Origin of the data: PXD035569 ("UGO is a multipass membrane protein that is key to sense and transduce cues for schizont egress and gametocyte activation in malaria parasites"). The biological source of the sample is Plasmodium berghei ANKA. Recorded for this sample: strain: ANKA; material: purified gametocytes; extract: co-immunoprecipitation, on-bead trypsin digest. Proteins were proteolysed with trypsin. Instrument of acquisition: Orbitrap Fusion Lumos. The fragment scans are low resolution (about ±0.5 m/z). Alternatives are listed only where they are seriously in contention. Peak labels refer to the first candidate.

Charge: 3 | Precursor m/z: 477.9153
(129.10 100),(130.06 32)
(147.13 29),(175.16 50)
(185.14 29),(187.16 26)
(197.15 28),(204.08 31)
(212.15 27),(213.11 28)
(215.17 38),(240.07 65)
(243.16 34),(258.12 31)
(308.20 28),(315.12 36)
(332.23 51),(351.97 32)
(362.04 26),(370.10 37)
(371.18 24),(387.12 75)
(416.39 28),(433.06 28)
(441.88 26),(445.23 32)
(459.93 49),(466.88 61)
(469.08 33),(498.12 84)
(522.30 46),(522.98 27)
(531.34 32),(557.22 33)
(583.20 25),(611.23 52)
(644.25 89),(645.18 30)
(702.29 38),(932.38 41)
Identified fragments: 187.16 -> y1-NH3; 204.08 -> y1; 240.07 -> b2-H2O; 258.12 -> b2; 332.23 -> y2; 351.97 -> y5++; 416.39 -> y6++; 445.23 -> y3; 466.88 -> y7++; 531.34 -> y8++; 583.20 -> b5-H2O; 702.29 -> y5; 932.38 -> y7
Candidate: EQIETEEQIKK(+57.02) (55%); alternatively EQIETEEQIK(+57.02)K (20%); alternatively something unlisted (25%)
The fragments leave the site open.
Measured neutral mass: 1430.724 Da